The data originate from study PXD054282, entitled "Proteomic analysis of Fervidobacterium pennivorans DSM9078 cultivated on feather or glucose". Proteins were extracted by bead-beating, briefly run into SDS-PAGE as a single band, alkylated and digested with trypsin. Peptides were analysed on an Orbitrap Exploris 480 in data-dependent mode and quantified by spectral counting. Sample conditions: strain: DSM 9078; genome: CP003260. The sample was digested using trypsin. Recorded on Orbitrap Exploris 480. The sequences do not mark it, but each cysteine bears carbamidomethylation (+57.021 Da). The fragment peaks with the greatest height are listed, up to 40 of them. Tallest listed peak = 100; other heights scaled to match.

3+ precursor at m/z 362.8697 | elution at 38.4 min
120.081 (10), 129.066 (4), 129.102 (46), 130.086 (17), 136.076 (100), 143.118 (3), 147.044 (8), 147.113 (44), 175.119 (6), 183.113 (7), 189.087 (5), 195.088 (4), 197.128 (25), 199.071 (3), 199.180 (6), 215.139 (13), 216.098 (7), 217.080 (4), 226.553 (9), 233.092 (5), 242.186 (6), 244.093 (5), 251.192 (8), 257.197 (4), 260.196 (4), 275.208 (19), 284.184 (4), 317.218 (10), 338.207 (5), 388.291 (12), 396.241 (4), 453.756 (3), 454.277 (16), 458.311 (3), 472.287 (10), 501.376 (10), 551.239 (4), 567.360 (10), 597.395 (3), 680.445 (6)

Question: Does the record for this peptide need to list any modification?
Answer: No, none to report.

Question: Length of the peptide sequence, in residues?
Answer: Peptide length = 9 residues.

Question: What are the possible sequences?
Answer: YNELIHGLK
Assignment confidence: 0.99
Other contenders: none

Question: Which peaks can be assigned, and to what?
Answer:
y1	147.113
y2	260.196
y3	317.218
y4	454.277
y5	567.360
y5²⁺	284.184
y6	680.445
y1-H2O	129.102
y1-NH3	130.086
y2-H2O	242.186
y7-H2O²⁺	396.241
y8-NH3²⁺	453.756
internal HG	195.088
internal NE-CO	216.098
internal NE	244.093
Y immonium	136.076